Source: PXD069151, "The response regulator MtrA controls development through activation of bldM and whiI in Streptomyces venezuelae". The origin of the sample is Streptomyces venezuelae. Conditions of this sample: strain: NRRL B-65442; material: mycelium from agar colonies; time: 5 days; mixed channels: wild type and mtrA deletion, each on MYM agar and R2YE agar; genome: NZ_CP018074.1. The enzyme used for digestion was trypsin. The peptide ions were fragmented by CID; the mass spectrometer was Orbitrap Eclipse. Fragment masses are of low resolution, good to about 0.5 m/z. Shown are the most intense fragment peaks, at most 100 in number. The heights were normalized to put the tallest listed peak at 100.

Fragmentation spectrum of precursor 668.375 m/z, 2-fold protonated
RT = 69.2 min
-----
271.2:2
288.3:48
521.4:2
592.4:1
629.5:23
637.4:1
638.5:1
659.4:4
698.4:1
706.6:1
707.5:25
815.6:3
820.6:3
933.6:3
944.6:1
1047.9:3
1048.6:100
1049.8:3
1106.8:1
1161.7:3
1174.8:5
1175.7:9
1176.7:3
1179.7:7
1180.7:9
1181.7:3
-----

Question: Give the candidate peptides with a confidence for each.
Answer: [TMTpro]-SEADLLDIR
Confidence: almost certain, 99%
Alternatives: none found

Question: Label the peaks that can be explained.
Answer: 271.2 is y2-NH3, 288.3 is y2, 521.4 is b2, 592.4 is b3, 629.5 is y5, 659.4 is precursor-H2O^2+, 707.5 is b4, 815.6 is y7, 820.6 is b5, 933.6 is b6, 944.6 is y8, 1048.6 is b7, 1049.8 is b7 isotope, 1161.7 is b8

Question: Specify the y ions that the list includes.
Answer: y2, y5, y7 and y8.